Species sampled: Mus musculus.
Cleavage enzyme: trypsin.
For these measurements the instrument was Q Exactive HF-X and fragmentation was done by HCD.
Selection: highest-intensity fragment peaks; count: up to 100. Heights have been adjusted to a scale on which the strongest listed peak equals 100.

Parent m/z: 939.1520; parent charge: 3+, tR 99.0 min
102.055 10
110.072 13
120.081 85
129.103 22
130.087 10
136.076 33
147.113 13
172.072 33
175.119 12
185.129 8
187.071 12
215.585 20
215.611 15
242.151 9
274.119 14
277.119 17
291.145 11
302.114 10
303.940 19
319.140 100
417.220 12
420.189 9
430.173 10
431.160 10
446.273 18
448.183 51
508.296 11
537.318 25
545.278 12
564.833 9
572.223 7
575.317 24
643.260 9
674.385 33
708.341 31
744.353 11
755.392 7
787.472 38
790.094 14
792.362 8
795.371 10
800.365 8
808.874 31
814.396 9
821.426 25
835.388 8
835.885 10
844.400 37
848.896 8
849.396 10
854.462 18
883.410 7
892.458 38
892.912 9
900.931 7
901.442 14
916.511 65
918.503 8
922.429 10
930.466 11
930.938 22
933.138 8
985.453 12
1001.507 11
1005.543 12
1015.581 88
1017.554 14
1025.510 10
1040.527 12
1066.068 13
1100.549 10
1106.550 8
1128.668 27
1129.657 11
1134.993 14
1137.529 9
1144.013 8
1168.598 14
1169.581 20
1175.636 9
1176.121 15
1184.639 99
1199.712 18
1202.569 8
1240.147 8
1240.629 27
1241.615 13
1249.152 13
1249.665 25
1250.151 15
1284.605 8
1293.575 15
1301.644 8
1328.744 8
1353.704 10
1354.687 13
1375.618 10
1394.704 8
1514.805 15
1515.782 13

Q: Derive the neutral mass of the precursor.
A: That works out to 2814.434 Da: (m/z − 1.00728) × 3.

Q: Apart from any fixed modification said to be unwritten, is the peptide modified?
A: No modifications to list.

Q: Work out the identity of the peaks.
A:
147.113,y(1)
446.273,y(4)
575.317,y(5)
674.385,y(6)
787.472,y(7)
916.511,y(8)
1015.581,y(9)
508.296,y(9)++
1128.668,y(10)
564.833,y(10)++
1199.712,y(11)
1328.744,y(12)
1514.805,y(14)
1184.639,y(22)++
1249.152,y(23)++
172.072,b(2)
319.140,b(3)
448.183,b(4)
1202.569,b(11)
1301.644,b(12)
744.353,b(14)++
808.874,b(15)++
844.400,b(16)++
900.931,b(17)++
129.103,y(1)-H2O
130.087,y(1)-NH3
1175.636,y(22)-H2O++
1176.121,y(22)-NH3++
1240.147,y(23)-H2O++
1240.629,y(23)-NH3++
302.114,b(3)-NH3
430.173,b(4)-H2O
431.160,b(4)-NH3
1284.605,b(12)-NH3
800.365,b(15)-NH3++
835.388,b(16)-H2O++
835.885,b(16)-NH3++
291.145,a(3)
420.189,a(4)
933.138,prec-H2O+++
185.129,internal AI
187.071,internal GE
277.119,internal FE
102.055,E immonium
120.081,F immonium

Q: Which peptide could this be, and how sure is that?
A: NGFEPASLKEEVGEEAIVELVENGKK, very strong

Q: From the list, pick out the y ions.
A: y1, y4, y5, y6, y7, y8, y9, y10, y11, y12, y14, y22 and y23.

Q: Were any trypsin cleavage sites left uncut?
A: Cleavage did not occur after K9 and K25; the total is 2.

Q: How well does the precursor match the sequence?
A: m/z calculated: 939.1502. Resulting error: +1.9 ppm.